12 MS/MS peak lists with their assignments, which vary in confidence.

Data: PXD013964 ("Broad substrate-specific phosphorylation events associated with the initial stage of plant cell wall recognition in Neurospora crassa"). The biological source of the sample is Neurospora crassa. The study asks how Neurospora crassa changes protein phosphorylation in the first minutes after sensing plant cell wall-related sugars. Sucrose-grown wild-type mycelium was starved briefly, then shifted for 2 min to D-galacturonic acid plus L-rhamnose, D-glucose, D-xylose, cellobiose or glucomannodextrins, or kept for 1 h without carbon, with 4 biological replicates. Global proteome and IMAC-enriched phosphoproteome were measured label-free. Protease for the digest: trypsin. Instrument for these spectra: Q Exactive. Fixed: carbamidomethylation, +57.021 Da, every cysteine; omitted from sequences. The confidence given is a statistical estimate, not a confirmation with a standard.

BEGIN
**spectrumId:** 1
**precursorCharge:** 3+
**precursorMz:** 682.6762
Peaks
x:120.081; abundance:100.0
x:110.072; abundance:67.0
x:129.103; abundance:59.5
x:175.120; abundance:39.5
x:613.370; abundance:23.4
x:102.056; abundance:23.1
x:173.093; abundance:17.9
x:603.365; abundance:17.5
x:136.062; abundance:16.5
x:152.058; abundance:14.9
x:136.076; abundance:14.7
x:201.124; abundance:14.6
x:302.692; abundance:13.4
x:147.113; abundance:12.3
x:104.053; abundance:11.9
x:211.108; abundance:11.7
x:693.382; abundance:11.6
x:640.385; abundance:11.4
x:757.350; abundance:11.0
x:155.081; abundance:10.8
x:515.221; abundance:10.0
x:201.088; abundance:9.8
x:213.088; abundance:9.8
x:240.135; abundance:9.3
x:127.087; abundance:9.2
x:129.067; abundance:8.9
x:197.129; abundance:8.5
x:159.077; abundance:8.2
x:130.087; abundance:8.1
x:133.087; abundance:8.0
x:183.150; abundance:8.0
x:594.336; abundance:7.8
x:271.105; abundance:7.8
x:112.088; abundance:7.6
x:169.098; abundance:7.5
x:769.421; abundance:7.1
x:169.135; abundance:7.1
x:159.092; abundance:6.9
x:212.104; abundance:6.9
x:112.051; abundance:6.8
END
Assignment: unassigned
Measured neutral mass: 2045.007 Da

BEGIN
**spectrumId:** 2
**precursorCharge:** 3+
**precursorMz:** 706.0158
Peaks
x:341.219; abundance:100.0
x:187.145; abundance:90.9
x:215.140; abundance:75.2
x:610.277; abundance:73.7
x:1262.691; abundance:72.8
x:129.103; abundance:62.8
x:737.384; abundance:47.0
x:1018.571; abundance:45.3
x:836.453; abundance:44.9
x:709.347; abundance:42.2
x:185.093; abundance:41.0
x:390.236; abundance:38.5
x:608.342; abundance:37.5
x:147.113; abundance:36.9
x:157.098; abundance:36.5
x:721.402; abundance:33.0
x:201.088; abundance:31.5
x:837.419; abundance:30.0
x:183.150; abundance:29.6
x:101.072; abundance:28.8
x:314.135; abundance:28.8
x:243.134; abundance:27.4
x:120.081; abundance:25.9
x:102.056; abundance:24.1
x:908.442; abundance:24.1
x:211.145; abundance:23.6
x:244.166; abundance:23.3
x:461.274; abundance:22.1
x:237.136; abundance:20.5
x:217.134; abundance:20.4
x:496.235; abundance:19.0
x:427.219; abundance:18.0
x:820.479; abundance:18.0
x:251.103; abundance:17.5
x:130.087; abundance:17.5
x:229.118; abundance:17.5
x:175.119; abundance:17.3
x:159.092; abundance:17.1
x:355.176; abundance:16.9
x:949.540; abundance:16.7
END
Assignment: unidentified
Measured neutral mass: 2115.026 Da

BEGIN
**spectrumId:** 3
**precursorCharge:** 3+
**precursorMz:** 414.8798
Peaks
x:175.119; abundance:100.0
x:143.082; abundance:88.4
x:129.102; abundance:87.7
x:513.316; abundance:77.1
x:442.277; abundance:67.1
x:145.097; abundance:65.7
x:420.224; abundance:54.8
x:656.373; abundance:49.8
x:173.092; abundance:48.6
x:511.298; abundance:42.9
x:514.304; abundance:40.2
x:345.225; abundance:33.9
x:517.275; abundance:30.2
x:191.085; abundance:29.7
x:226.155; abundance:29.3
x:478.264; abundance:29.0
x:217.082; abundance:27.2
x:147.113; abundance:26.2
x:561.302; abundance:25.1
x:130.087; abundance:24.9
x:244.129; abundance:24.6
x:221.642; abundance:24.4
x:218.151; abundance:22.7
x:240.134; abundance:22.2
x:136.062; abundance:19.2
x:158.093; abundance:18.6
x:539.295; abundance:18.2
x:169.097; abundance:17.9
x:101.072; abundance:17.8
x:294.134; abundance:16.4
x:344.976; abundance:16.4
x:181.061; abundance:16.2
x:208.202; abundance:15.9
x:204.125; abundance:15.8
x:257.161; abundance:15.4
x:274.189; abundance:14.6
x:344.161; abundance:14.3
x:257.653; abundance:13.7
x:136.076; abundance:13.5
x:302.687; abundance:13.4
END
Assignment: EKT[Phospho]PPPPAAVR
Confidence in the match: 0.45
Runners-up: KTEY[Phospho]KQLPR, probability 0.15
Different peptides fit this precursor.
Measured neutral mass: 1241.618 Da
Fragment annotation, taking the likeliest candidate: y1-NH3 = 158.093, y1 = 175.119, b2-H2O = 240.134, y5(2+) = 257.161, y2 = 274.189, y3 = 345.225, y5 = 513.316

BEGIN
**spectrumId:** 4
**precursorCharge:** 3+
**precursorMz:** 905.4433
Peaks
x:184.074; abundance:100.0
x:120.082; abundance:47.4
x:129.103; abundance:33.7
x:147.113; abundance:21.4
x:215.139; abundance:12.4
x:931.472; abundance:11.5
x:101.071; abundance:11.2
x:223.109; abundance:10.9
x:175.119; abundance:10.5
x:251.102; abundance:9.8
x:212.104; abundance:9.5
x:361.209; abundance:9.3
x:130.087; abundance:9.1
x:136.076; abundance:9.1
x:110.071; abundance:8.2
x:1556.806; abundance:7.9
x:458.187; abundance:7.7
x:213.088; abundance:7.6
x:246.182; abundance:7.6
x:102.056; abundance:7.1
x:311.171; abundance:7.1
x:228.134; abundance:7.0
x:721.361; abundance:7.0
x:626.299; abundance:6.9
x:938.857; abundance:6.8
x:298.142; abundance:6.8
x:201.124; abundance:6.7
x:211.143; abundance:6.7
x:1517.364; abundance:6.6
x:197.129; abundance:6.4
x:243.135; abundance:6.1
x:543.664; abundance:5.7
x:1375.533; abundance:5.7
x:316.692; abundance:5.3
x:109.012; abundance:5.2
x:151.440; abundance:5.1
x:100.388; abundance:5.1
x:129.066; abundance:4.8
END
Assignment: none found
Measured neutral mass: 2713.308 Da

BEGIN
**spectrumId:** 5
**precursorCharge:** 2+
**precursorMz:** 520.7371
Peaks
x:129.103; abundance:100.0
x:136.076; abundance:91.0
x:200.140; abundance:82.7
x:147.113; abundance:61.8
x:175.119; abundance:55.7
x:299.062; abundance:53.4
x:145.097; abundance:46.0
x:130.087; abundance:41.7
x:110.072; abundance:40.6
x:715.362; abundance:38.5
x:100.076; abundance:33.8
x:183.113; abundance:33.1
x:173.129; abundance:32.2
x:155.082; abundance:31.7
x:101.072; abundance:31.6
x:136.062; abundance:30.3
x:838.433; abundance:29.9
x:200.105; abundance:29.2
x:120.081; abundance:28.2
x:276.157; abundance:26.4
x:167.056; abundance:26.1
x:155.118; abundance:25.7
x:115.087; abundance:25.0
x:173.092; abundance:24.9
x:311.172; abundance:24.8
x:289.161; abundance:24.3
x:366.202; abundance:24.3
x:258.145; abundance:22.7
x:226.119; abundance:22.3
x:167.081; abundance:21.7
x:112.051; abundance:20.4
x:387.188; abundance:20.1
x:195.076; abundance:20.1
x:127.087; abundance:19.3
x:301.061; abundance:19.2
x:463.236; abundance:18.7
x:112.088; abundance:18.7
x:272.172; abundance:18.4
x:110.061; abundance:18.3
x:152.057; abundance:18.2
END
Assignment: NLT[Phospho]NLEEK
Confidence in the match: 0.95
Calculated mass: 1039.4587 Da
Cleavages seen: 2 of 7
Species: Neurospora crassa
Measured neutral mass: 1039.460 Da
Fragment annotation: y1-H2O = 129.103, y1-NH3 = 130.087, y1 = 147.113, a2 = 200.140, y2-H2O = 258.145, y2 = 276.157, b3-H3PO4 = 311.172, y3-H2O = 387.188, y6-H3PO4 = 715.362

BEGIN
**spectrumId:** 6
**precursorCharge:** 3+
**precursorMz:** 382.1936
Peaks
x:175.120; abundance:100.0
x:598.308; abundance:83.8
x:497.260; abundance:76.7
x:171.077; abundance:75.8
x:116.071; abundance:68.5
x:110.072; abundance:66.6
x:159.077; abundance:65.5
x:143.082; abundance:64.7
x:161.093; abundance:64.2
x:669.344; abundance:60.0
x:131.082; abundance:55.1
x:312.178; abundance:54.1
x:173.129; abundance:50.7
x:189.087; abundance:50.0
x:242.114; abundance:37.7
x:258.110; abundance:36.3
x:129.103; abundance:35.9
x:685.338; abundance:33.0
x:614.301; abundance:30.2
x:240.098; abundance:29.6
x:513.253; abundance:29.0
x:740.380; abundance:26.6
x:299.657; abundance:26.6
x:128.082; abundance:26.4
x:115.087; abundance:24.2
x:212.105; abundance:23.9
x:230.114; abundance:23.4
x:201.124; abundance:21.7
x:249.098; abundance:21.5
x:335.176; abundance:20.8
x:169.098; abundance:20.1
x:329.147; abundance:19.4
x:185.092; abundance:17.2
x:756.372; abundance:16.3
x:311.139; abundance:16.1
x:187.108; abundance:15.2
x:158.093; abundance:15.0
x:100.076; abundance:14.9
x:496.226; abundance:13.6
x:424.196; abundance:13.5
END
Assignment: unknown
Measured neutral mass: 1143.559 Da

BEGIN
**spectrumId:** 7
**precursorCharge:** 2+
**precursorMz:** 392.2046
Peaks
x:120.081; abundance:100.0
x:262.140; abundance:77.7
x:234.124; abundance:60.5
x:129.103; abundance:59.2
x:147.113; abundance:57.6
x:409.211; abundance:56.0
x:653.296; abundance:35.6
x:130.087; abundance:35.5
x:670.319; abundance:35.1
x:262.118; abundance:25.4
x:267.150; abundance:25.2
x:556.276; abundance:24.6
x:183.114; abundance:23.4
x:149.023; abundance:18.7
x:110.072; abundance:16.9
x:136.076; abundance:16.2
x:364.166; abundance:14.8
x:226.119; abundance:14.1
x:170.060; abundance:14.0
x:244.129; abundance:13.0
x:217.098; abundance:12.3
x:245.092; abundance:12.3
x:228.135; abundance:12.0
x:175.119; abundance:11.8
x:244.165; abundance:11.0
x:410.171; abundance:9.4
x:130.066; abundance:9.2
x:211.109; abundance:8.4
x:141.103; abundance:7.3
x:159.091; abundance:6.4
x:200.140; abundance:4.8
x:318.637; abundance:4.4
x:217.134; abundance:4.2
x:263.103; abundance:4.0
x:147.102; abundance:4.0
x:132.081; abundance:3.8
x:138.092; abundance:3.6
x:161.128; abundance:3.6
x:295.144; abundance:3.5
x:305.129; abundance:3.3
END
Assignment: none found
Measured neutral mass: 782.395 Da

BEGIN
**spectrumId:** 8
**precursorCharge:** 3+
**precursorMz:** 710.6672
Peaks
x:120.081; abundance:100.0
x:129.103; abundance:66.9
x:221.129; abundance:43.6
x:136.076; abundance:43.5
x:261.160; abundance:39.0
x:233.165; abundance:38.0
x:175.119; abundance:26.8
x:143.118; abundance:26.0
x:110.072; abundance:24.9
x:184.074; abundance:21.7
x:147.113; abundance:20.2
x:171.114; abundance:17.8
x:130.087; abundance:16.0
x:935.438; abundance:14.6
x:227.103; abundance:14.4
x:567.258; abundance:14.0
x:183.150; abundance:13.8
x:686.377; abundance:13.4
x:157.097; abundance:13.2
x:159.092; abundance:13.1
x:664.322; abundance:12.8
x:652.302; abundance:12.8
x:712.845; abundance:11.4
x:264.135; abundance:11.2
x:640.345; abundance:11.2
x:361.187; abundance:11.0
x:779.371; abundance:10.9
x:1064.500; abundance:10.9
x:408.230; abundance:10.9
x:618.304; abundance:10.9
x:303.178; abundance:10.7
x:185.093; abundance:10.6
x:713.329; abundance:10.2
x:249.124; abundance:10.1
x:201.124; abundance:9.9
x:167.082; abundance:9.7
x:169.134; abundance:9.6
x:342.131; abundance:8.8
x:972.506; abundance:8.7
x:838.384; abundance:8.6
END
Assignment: LFFISPPPS[Phospho]PPHDWEQR
Confidence in the match: 0.99
Calculated mass: 2128.9772 Da
Cleavages seen: 6 of 16
Species: Neurospora crassa
Measured neutral mass: 2128.980 Da
Fragment annotation: imm. H = 110.072, imm. F = 120.081, int SP-CO = 157.097, imm. W = 159.092, int SP-H2O = 167.082, y1 = 175.119, int SP = 185.093, int IS = 201.124, a2 = 233.165, b2 = 261.160, y2 = 303.178, b3 = 408.230, y9-H3PO4(2+) = 567.258, y4 = 618.304, y11-H3PO4(2+) = 664.322, y12-H3PO4(2+) = 712.845, y15(2+) = 935.438, y8 = 1064.500

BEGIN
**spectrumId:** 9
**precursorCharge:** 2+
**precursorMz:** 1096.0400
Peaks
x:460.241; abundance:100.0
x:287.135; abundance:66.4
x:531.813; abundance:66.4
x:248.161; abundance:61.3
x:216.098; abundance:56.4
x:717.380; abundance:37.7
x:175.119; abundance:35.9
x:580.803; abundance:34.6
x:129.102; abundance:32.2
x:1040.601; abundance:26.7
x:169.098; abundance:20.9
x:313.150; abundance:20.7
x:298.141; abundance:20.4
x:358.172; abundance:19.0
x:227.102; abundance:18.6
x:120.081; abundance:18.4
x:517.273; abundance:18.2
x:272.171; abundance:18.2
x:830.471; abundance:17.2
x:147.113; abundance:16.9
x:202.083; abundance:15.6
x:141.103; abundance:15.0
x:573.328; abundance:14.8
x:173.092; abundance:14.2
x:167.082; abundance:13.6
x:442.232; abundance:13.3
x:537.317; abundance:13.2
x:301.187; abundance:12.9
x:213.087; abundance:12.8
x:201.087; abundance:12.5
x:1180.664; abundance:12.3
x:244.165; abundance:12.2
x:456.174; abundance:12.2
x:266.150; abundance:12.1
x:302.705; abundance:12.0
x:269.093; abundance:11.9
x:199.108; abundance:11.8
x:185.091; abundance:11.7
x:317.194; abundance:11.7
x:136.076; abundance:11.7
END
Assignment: TNAANSPSVAAS[Phospho]PLLGSLPDTK
Confidence in the match: 0.90
Runners-up: TNAANS[Phospho]PSVAASPLLGSLPDTK, probability 0.05
Positional isomers that this scan does not fully resolve.
Calculated mass: 2190.0569 Da
Cleavages seen: 10 of 21
Species: Neurospora crassa
Measured neutral mass: 2190.065 Da
Fragment annotation, taking the likeliest candidate: y1-H2O = 129.102, y1 = 147.113, int SP-H2O = 167.082, int SP = 185.091, int NS = 202.083, int PD = 213.087, b2 = 216.098, y2 = 248.161, b3 = 287.135, b4 = 358.172, y4-H2O = 442.232, y4 = 460.241, y5 = 573.328, y7 = 717.380, y8 = 830.471, y10 = 1040.601, y12-H3PO4 = 1180.664

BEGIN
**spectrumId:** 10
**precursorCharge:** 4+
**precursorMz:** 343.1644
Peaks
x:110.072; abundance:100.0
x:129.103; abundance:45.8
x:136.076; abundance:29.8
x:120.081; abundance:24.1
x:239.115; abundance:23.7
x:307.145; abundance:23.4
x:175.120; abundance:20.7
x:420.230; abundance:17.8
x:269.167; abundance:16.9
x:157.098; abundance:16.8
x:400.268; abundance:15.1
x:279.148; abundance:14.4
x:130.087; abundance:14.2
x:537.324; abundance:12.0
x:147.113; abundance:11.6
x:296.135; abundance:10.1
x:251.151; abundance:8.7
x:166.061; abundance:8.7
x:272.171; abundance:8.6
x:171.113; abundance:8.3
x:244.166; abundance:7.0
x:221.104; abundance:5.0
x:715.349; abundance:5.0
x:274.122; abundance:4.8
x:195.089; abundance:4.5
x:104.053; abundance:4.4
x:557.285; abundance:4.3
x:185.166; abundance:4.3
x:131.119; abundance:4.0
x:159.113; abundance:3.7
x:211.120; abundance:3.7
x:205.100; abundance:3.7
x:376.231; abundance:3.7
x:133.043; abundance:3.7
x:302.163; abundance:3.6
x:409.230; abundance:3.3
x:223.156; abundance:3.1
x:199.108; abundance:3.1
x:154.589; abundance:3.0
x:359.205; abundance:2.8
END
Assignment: SPTHTMSAHLCK
Confidence in the match: 0.90
Calculated mass: 1368.6278 Da
Cleavages seen: 5 of 11
Species: Neurospora crassa
Measured neutral mass: 1368.628 Da
Fragment annotation: imm. M = 104.053, imm. H = 110.072, y1-H2O = 129.103, y1-NH3 = 130.087, imm. C(cam) = 133.043, y1 = 147.113, a2 = 157.098, int PT-CO = 171.113, int PT = 199.108, int TH-CO = 211.120, int TH-H2O = 221.104, int HL-CO = 223.156, int TH = 239.115, int HL = 251.151, int LC = 274.122, y4(2+) = 279.148, int SAH = 296.135, y2 = 307.145, y3 = 420.230, y4 = 557.285, y6 = 715.349

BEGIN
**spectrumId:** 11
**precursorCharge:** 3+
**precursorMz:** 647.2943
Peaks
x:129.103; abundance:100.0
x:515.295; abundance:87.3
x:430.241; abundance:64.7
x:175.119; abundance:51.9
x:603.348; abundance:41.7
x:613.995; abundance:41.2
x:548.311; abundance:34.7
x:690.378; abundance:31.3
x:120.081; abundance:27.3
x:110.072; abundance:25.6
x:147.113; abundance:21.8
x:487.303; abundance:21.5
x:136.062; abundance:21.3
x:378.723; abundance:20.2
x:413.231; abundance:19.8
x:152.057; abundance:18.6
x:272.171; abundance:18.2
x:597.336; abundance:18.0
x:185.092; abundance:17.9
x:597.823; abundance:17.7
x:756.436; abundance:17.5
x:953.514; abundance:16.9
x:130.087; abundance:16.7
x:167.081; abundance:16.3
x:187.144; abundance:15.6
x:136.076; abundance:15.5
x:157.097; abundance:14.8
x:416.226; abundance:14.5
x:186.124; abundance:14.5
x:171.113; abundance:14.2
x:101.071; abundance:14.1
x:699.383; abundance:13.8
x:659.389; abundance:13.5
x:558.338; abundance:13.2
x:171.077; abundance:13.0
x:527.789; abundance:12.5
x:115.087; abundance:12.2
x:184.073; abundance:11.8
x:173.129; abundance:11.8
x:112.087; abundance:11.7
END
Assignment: LGSSHSNADS[Phospho]TLSPSSGKK
Confidence in the match: 0.15
Runners-up: LGS[Phospho]SHSNADSTLSPSSGKK, probability 0.10; LGSS[Phospho]HSNADSTLSPSSGKK, probability 0.10; LGSSHS[Phospho]NADSTLSPSSGKK, probability 0.10
Positional isomers that this scan does not fully resolve.
Measured neutral mass: 1938.861 Da
Fragment annotation, taking the likeliest candidate: imm. H = 110.072, y1-H2O = 129.103, y1-NH3 = 130.087, y1 = 147.113, b2 = 171.113, y6 = 603.348, y7 = 690.378

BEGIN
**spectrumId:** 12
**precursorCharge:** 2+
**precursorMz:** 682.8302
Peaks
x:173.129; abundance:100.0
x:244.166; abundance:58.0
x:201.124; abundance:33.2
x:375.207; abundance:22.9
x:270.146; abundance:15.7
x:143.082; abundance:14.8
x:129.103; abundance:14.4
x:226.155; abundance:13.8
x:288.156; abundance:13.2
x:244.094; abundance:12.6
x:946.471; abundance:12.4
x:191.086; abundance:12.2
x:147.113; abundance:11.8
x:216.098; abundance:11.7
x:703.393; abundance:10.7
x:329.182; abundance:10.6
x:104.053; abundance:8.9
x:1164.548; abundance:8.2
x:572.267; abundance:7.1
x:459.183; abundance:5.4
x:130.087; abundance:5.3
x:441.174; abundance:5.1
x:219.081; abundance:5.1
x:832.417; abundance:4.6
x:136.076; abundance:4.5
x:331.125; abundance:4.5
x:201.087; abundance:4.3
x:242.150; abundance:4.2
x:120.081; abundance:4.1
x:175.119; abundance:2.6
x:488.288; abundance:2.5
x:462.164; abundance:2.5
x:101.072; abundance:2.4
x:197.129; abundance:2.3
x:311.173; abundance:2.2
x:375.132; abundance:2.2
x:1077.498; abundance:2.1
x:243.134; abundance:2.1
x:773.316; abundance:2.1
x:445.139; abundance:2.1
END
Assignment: SLSMNESQIMPK
Confidence in the match: 0.99
Calculated mass: 1363.6476 Da
Cleavages seen: 9 of 11
Species: Neurospora crassa
Measured neutral mass: 1363.646 Da
Fragment annotation: imm. Q = 101.072, imm. M = 104.053, y1-H2O = 129.103, y1-NH3 = 130.087, y1 = 147.113, a2 = 173.129, int SM-CO = 191.086, b2 = 201.124, int SQ = 216.098, int SM = 219.081, y2-H2O = 226.155, int QI = 242.150, int NE = 244.094, y2 = 244.166, b3-H2O = 270.146, b3 = 288.156, int SQI-H2O = 311.173, int SQI = 329.182, int NES = 331.125, int MNE = 375.132, y3 = 375.207, int NESQ = 459.183, int SMNE = 462.164, y4 = 488.288, y6 = 703.393, y7 = 832.417, y8 = 946.471, y9 = 1077.498, y10 = 1164.548